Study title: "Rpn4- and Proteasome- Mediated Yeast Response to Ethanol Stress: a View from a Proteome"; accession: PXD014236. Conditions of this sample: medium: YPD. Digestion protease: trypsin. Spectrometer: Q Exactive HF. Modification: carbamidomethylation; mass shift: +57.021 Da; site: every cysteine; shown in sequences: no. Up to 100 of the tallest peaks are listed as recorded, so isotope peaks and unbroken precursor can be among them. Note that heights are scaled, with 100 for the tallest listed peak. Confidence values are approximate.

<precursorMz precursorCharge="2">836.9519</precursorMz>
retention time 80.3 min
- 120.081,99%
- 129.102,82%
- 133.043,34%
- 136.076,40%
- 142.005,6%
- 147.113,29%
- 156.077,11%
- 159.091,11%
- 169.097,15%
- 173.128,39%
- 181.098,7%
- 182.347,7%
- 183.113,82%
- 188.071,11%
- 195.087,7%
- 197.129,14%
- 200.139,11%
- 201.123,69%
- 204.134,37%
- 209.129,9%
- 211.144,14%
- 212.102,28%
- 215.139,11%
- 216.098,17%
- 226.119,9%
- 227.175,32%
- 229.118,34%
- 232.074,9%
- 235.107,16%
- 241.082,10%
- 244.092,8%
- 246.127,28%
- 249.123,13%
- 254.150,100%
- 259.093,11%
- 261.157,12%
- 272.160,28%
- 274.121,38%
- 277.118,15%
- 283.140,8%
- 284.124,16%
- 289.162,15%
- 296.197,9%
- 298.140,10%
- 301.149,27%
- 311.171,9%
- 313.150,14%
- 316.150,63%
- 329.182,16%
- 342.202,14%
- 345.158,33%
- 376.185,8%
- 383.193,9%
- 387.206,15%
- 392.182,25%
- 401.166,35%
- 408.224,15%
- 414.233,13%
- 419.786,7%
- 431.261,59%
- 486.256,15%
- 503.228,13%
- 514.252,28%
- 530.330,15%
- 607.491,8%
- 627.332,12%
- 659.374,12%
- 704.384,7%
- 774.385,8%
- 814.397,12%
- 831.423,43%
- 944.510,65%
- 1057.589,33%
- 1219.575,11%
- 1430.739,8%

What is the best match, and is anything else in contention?
VTAACIIIGDEVLNGK, 99%

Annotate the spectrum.
129.102: y1-H2O
133.043: imm(C(cam))
147.113: y1
173.128: a2
183.113: b2-H2O
201.123: b2
204.134: y2
254.150: b3-H2O
272.160: b3
301.149: y3-NH3
342.202: internal EVL
345.158: internal ACI
387.206: internal CII
401.166: internal GDEV
414.233: y4-NH3
431.261: y4
503.228: b5
530.330: y5
659.374: y6
814.397: y8-NH3
831.423: y8
944.510: y9
1057.589: y10

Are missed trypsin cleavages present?
No, none.

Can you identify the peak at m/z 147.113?
Assignment for m/z 147.113: y1, i.e. the last residue (K), charge 1+.